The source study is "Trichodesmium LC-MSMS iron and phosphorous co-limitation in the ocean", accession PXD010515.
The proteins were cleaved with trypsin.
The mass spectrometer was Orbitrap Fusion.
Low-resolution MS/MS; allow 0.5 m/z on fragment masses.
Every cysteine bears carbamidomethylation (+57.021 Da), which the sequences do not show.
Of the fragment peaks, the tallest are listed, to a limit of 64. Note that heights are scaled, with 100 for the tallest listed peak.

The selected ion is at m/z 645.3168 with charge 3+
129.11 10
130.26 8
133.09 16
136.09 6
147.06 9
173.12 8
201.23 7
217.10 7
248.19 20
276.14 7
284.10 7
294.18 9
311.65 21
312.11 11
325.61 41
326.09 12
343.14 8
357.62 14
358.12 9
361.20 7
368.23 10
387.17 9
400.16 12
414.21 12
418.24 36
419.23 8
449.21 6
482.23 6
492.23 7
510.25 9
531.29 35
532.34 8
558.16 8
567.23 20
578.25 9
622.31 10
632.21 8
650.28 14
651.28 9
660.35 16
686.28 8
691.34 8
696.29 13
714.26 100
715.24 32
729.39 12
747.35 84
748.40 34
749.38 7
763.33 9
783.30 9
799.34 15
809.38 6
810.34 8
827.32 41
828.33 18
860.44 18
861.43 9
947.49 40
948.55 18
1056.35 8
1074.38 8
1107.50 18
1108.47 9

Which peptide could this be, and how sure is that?
GVHSEGM(ox)ICSLSELGLTK
Posterior probability: 99%

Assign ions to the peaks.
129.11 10 a2 or y1-H2O
130.26 8 unassigned
133.09 16 unassigned
136.09 6 unassigned
147.06 9 y1
173.12 8 unassigned
201.23 7 unassigned
217.10 7 unassigned
248.19 20 y2
276.14 7 b3-H2O
284.10 7 b6^2+
294.18 9 b3
311.65 21 unassigned
312.11 11 unassigned
325.61 41 unassigned
326.09 12 unassigned
343.14 8 y3-H2O
357.62 14 b7^2+
358.12 9 unassigned
361.20 7 y3
368.23 10 unassigned
387.17 9 unassigned
400.16 12 y4-H2O
414.21 12 b8^2+
418.24 36 y4
419.23 8 y4 13C
449.21 6 unassigned
482.23 6 a5
492.23 7 b5-H2O
510.25 9 b5
531.29 35 y5
532.34 8 y5 13C
558.16 8 unassigned
567.23 20 b6
578.25 9 unassigned
622.31 10 unassigned
632.21 8 unassigned
650.28 14 unassigned
651.28 9 unassigned
660.35 16 y6
686.28 8 a7
691.34 8 unassigned
696.29 13 b7-H2O
714.26 100 b7
715.24 32 b7 13C
729.39 12 y7-H2O
747.35 84 y7
748.40 34 y7 13C
749.38 7 unassigned
763.33 9 unassigned
783.30 9 unassigned
799.34 15 a8
809.38 6 b8-H2O
810.34 8 unassigned
827.32 41 b8
828.33 18 b8 13C
860.44 18 y8
861.43 9 y8 13C
947.49 40 y9
948.55 18 y9 13C
1056.35 8 b10-H2O
1074.38 8 b10
1107.50 18 y10
1108.47 9 y10 13C